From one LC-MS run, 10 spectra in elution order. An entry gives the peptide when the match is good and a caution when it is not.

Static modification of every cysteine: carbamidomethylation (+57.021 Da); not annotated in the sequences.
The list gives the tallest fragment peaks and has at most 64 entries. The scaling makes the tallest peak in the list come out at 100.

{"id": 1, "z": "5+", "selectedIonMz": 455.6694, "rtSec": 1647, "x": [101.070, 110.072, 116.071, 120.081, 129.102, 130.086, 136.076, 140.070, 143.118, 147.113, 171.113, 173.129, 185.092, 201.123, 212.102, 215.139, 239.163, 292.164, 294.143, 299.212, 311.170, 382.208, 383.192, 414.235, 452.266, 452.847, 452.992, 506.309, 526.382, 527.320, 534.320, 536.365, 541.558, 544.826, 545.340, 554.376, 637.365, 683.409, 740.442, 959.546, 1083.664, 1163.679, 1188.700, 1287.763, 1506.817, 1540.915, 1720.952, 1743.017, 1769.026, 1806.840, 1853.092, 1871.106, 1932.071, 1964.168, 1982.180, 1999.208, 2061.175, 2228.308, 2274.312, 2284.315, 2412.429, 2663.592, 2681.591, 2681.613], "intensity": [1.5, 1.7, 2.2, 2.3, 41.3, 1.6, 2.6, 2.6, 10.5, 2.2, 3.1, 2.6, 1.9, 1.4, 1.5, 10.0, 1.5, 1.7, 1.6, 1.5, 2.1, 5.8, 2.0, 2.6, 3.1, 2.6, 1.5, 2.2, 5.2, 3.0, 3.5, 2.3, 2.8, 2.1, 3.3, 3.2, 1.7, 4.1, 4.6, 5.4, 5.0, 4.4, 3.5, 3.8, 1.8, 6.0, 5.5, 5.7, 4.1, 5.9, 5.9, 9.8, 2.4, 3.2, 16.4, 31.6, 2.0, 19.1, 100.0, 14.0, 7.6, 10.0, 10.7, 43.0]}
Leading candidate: AVRKVADSKKLESKLDYKPV [good]
Chemical formula: C102H176N28O30
Labelled peaks:
215.139 y2
1720.952 y15
171.113 b2
554.376 b5
740.442 b7
414.235 b8(2+)
1083.664 b10
1540.915 b14
1769.026 b16
536.365 b5-18
143.118 a2
526.382 a5
452.266 prec-17(5+)
2274.312 prec
136.076 imm(Y)

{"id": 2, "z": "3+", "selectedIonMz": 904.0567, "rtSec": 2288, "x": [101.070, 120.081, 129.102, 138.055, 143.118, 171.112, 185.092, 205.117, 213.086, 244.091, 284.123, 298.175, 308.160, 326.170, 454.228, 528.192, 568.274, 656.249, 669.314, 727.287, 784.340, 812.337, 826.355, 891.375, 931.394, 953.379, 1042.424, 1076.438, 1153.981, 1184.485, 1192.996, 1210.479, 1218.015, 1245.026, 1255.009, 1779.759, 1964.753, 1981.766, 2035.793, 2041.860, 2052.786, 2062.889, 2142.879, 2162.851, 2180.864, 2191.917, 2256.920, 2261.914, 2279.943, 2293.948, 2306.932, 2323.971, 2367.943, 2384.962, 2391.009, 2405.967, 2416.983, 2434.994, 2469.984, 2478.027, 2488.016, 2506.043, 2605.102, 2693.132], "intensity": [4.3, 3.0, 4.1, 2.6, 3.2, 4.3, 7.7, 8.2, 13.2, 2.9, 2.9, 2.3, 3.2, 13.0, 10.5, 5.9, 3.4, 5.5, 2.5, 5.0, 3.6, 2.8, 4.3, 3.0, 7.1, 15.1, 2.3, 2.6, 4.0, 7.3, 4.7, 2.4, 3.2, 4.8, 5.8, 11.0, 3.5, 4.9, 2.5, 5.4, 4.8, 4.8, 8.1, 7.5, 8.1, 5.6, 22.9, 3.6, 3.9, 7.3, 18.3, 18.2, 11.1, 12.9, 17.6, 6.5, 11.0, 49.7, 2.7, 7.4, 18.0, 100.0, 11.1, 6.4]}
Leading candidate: unidentified

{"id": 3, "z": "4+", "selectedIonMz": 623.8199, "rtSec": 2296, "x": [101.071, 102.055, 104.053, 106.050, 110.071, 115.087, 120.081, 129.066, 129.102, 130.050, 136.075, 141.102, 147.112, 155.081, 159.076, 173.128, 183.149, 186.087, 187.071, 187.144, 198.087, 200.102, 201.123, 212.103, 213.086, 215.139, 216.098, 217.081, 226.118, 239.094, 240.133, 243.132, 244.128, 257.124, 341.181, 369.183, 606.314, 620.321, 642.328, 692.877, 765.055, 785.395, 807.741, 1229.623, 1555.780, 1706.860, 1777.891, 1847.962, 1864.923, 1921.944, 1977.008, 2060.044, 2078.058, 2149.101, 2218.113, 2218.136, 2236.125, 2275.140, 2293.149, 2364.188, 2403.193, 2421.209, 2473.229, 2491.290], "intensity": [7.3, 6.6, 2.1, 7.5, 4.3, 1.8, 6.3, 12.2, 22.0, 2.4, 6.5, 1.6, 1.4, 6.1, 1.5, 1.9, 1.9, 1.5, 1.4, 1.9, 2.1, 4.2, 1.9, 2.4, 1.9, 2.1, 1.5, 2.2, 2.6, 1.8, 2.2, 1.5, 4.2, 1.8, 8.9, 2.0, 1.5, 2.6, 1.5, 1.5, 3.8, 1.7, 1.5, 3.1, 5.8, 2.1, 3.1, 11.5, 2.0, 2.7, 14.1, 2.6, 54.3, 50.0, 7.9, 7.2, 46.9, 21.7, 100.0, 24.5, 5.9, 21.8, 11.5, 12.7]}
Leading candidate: AGQNTKEERKSRSSNKSSKNGQA [good]
Chemical formula: C97H170N38O39
Labelled peaks:
2236.125 y20
2364.188 y21
2421.209 y22
807.741 y22(3+)
129.066 b2
257.124 b3
1229.623 b11
2218.136 b20
2275.140 b21
2403.193 b22
200.102 y2-18
606.314 b11-18(2+)
101.071 a2
102.055 imm(E)

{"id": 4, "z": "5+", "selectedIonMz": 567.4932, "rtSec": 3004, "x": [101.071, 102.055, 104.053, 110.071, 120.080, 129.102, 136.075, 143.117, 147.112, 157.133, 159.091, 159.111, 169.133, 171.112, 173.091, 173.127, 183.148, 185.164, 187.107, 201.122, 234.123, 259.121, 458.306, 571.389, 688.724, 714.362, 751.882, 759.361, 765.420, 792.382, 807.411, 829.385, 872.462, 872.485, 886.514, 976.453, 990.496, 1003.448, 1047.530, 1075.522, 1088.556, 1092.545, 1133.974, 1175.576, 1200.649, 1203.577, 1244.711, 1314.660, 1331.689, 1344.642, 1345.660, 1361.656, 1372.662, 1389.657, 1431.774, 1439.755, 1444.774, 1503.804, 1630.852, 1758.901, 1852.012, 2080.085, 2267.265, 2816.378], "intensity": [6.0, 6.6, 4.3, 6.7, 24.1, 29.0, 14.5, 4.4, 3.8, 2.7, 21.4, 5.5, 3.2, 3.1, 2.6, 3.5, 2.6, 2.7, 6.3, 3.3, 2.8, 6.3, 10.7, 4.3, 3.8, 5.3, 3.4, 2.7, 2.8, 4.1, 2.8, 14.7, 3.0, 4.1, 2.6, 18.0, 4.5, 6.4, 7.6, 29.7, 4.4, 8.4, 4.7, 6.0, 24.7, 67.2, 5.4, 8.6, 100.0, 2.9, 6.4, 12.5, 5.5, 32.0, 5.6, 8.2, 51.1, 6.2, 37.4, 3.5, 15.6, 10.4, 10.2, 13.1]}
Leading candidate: DSRRAQDFVQWLMNTKRNRNNIA [good]
Chemical formula: C119H193N43O36S
Labelled peaks:
1200.649 y10
1331.689 y11
1444.774 y12
1630.852 y13
1758.901 y14
714.362 b6
829.385 b7
976.453 b8
1075.522 b9
1203.577 b10
1389.657 b11
751.882 b12(2+)
1314.660 y11-17
807.411 y13-17(2+)
1047.530 a9
1361.656 a11
101.071 imm(Q)
104.053 imm(M)
120.080 imm(F)
159.091 imm(W)

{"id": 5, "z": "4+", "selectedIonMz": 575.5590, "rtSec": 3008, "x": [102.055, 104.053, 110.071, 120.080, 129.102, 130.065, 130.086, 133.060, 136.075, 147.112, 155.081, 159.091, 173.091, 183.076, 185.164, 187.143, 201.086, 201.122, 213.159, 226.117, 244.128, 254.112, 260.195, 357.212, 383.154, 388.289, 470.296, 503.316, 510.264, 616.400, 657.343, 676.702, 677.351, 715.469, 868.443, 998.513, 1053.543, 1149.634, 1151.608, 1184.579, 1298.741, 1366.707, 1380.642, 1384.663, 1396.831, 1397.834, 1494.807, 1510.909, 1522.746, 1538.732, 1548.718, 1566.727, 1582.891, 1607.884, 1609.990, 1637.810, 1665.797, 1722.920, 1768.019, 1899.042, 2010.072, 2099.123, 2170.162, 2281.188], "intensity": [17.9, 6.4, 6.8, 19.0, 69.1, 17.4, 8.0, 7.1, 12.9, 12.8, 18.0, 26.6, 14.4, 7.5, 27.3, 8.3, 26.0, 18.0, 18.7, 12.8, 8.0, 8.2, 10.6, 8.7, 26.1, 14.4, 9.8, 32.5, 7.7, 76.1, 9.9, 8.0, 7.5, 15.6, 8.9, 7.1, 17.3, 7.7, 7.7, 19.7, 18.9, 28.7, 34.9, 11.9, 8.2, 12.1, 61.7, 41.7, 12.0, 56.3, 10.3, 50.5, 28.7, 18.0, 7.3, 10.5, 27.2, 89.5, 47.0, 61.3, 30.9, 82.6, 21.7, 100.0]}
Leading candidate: none found

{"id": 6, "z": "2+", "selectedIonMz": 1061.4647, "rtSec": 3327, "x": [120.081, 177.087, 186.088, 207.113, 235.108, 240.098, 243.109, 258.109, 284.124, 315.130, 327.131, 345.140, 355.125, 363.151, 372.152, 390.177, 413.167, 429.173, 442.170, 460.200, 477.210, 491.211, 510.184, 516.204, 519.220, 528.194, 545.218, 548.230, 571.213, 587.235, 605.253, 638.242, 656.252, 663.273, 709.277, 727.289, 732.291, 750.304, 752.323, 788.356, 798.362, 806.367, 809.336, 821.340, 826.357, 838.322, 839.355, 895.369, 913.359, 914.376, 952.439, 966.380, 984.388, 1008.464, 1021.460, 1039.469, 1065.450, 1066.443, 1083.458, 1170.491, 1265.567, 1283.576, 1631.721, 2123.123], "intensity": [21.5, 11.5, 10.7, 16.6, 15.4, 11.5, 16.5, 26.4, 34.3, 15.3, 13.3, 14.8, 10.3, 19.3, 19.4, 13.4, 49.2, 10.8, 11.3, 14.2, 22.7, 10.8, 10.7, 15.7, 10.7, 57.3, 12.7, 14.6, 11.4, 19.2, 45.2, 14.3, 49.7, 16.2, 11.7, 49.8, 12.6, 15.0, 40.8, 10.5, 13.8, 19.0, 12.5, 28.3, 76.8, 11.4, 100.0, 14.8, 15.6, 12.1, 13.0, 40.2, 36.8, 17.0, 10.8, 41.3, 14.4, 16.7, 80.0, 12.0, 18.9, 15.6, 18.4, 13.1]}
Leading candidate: EQPGEEDQAVSISFGGQEGSA [fair]; else EQPGEDEQAVSISFGGQEGSA [speculative]
Labelled peaks (best match):
177.087 y2
363.151 y4
491.211 y5
548.230 y6
605.253 y7
752.323 y8
839.355 y9
952.439 y10
1039.469 y11
258.109 b2
913.359 b8
984.388 b9
1083.458 b10
1170.491 b11
1283.576 b12
1631.721 b16
345.140 y4-18
821.340 y9-18
1021.460 y11-18
240.098 b2-18
966.380 b9-18
1065.450 b10-18
1066.443 b10-17
1265.567 b12-18
186.088 internal GQ
207.113 internal SF-28
235.108 internal SF
243.109 internal GGQ
284.124 internal PGE
315.130 internal DQA
372.152 internal GGQE
390.177 internal FGGQ
413.167 internal PGEE
528.194 internal PGEED
656.252 internal PGEEDQ
120.081 imm(F)

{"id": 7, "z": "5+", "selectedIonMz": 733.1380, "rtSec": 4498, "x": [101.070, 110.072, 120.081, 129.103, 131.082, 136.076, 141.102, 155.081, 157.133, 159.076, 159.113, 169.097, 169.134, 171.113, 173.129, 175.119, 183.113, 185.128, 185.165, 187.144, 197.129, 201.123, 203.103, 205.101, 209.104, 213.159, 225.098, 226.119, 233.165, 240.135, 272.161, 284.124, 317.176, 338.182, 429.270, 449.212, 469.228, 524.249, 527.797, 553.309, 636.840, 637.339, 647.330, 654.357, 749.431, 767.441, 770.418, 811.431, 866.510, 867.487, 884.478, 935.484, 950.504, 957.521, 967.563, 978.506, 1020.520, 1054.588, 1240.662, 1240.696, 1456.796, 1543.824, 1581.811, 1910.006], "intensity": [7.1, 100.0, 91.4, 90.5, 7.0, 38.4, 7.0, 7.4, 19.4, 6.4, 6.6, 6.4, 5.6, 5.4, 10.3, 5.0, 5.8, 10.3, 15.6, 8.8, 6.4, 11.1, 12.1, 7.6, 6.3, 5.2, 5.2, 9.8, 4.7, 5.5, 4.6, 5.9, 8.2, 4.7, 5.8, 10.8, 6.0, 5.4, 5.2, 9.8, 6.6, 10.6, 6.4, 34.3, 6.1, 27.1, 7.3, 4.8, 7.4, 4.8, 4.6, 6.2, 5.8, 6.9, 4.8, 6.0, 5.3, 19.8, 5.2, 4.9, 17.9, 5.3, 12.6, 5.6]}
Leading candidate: no reliable match

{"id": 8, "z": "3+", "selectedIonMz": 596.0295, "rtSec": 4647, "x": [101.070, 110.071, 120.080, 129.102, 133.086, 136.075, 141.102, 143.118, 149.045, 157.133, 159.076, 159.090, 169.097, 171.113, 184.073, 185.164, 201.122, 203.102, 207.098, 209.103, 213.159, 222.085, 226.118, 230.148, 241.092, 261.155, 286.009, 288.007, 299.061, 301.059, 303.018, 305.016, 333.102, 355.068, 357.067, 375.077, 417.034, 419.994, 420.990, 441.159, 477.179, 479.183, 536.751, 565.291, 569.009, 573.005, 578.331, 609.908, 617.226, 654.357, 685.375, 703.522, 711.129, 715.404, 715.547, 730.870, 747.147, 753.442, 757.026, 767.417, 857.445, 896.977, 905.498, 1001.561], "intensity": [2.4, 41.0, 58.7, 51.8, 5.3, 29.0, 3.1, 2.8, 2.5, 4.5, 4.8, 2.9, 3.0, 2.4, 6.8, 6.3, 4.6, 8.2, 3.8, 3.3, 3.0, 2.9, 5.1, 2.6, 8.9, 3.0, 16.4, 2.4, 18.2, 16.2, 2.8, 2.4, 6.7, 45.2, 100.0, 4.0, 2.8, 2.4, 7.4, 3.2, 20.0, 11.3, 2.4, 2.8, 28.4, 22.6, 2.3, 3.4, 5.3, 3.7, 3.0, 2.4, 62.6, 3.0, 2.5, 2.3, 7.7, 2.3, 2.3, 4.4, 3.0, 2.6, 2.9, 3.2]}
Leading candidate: unassigned

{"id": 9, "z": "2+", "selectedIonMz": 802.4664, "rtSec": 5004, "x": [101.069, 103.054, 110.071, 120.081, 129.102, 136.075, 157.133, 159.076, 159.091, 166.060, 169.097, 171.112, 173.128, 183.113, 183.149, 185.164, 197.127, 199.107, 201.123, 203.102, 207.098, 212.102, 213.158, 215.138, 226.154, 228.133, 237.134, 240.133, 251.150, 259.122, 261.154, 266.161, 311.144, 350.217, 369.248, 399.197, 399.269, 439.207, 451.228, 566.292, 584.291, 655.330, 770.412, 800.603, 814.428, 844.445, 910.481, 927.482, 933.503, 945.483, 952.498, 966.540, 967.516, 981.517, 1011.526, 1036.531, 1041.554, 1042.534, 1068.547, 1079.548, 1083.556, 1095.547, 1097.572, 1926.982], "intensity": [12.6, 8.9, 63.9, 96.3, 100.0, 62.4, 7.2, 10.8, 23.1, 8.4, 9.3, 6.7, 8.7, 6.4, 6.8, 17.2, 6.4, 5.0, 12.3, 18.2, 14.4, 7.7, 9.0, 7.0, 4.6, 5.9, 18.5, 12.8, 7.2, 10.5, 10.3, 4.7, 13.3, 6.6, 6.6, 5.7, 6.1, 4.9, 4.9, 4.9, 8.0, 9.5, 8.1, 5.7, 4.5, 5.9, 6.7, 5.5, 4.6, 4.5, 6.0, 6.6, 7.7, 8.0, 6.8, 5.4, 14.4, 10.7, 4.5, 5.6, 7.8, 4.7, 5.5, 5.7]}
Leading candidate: not identified

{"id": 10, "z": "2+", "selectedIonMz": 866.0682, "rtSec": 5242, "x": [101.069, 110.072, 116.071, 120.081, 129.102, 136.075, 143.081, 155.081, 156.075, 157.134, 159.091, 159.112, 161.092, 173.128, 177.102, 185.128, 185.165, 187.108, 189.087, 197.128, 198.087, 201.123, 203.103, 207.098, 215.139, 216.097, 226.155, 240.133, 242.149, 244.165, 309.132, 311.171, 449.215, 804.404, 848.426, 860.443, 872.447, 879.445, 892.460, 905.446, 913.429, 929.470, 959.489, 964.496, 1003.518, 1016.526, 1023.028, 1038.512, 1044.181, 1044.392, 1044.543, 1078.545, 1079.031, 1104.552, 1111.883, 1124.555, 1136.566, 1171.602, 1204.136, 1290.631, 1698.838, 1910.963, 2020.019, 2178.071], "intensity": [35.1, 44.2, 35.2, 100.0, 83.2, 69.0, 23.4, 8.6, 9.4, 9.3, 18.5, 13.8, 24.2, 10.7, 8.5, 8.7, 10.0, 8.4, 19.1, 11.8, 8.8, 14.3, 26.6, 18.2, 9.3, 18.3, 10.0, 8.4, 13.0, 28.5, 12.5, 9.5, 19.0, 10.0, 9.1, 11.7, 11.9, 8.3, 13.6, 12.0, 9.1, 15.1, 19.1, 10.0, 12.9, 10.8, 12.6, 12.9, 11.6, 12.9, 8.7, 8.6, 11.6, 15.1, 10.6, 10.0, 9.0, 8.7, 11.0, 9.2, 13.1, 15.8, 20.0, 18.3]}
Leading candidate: no reliable match

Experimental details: The sample analysed here came from Mus musculus. A protease was not used on the sample before the peptides were measured. Measurements were performed with Q Exactive as the instrument.